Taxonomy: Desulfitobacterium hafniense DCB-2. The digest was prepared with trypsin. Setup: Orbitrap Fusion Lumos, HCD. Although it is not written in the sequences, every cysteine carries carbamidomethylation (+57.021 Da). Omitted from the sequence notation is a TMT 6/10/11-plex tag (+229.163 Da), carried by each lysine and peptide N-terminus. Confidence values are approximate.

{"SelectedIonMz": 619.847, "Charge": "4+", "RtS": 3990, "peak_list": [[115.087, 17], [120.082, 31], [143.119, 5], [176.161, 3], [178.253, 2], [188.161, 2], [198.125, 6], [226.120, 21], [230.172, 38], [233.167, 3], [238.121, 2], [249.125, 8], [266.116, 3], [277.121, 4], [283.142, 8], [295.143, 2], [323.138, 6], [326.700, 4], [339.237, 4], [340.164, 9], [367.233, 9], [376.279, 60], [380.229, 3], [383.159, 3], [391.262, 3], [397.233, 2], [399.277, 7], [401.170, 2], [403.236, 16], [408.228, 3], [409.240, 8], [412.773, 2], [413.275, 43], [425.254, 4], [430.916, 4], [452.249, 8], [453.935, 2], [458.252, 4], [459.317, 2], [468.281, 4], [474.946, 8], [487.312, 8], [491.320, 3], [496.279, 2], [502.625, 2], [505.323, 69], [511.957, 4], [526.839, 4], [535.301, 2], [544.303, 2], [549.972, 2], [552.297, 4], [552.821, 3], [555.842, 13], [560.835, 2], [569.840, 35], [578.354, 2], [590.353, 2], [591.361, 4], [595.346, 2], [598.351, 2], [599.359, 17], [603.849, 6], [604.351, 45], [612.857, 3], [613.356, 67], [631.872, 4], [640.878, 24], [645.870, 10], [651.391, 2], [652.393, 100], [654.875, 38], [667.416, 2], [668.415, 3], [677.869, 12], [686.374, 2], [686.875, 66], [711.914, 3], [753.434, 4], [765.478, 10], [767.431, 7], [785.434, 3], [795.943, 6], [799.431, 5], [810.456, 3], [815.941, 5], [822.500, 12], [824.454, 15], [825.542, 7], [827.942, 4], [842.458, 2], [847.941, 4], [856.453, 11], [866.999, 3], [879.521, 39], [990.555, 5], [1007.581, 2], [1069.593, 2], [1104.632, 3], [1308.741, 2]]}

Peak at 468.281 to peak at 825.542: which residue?
With a residue mass of 357.258, lysine (K) with a TMT 6/10/11-plex tag matches the gap of 357.261.

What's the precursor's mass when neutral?
A neutral mass of 2475.359 Da follows from (m/z − 1.00728) × 4.

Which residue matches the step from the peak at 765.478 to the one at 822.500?
The gap amounts to 57.022; the matching residue is glycine (G) at residue mass 57.021.

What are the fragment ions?
376.279 (y1 +K) | 505.323 (y2 +E) | 652.393 (y3 +F) | 326.700 (y3^2+) | 765.478 (y4 +I) | 822.500 (y5 +G) | 879.521 (y6 +G) | 1007.581 (y7 +Q) | 1104.632 (y8 +P) | 552.821 (y8^2+) | 367.233 (b1 +H) | 468.281 (b2 +T) | 825.542 (b3 +K) | 413.275 (b3^2+) | 569.840 (b6^2+ +PSQ(deam)) | 380.229 (b6^3+) | 613.356 (b7^2+ +S) | 409.240 (b7^3+) | 686.875 (b8^2+ +M(ox)) | 458.252 (b8^3+) | 799.431 (b10^2+ +PQ) | 827.942 (b11^2+ +G) | 552.297 (b11^3+) | 856.453 (b12^2+ +G) | 487.312 (y2-H2O) | 403.236 (y5-NH3^2+) | 990.555 (y7-NH3) | 544.303 (y8-NH3^2+) | 560.835 (b6-H2O^2+) | 604.351 (b7-H2O^2+) | 1308.741 (b8-CH4SO) | 677.869 (b8-H2O^2+) | 847.941 (b12-NH3^2+) | 339.237 (a1) | 603.849 (precursor-CH4SO^4+) | 198.125 (internal PQ-CO) | 226.120 (internal PQ) | 249.125 (internal FE-CO) | 277.121 (internal FE) | 283.142 (internal PQG) | 340.164 (internal PQGG) | 401.170 (internal PSQ(deam)S) | 459.317 (internal TK) | 120.082 (immonium F) | 230.172 (whole tag)

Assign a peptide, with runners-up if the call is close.
HTKPSQ(deam)SM(ox)PQGGIFEK, 0.95

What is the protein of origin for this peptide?
Large ribosomal subunit protein uL24 (rplX, Q250M1), residues 51 to 66.

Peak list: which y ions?
y1, y2, y3, y4, y5, y6, y7 and y8.

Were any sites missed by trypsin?
Missed cleavages: none.